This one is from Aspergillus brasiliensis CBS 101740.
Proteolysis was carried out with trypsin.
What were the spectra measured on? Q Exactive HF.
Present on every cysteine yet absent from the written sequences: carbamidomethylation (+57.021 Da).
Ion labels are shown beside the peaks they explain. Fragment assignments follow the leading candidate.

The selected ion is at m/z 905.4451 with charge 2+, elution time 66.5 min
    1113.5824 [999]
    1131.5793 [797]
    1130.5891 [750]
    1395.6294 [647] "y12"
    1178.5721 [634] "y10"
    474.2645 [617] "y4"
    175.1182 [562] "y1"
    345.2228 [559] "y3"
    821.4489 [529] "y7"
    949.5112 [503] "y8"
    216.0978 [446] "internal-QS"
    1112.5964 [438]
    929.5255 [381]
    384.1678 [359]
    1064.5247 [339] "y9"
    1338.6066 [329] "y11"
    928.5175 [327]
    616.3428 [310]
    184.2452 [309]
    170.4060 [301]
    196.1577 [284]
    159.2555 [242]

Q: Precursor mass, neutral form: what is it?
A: Mass (neutral) 1808.876 Da, computed as (m/z − 1.00728) × 2.

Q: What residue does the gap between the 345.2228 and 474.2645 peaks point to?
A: For a gap of 129.0417, the match is glutamate (E), with residue mass 129.0426.

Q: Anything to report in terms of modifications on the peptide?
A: Nope.

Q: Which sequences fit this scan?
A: LSLTGCNDQSFLEVAR, 99%

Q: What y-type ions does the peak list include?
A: y1, y3, y4, y7, y8, y9, y10, y11 and y12.

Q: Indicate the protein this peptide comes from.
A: Nuclear envelope pore membrane protein (ASPBRDRAFT_269395, A0A1L9V362), residues 452 to 467.